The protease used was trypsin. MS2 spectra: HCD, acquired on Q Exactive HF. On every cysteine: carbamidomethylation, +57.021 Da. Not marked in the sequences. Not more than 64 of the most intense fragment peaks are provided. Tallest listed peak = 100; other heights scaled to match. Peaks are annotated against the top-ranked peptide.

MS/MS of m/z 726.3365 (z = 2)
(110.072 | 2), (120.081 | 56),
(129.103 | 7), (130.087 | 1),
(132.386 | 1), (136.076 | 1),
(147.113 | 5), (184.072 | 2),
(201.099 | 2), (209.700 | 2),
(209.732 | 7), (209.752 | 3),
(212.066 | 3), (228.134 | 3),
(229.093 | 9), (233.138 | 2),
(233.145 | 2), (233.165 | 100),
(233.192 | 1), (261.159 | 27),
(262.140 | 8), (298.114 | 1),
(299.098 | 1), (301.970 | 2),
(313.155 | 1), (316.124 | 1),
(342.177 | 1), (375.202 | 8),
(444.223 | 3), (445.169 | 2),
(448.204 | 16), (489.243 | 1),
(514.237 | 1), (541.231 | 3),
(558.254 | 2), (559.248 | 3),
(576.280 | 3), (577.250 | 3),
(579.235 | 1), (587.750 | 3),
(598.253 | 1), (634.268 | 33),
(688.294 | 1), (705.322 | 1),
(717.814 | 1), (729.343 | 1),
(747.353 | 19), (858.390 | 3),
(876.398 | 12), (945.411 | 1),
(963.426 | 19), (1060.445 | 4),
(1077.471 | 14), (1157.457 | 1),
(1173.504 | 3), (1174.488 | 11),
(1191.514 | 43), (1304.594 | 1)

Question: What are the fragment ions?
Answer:
  120.081 F immonium
  129.103 y1-H2O
  130.087 y1-NH3
  147.113 y1
  201.099 int NN-CO
  228.134 int IN
  229.093 int NN
  233.165 a2
  261.159 b2
  262.140 y2
  298.114 int NNS-H2O
  316.124 int NNS
  342.177 int INN
  375.202 b3
  445.169 int NNSE
  448.204 y4
  489.243 b4
  559.248 b5-NH3
  576.280 b5
  577.250 y5
  587.750 y11-NH3^2+
  634.268 y6
  688.294 b6-NH3
  705.322 b6
  729.343 y7-H2O
  747.353 y7
  876.398 y8
  945.411 y9-H2O
  963.426 y9
  1060.445 y10-NH3
  1077.471 y10
  1173.504 b11-NH3
  1174.488 y11-NH3
  1191.514 y11
  1304.594 y12

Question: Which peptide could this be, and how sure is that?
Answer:
  FINNSELGEGEDK, 0.99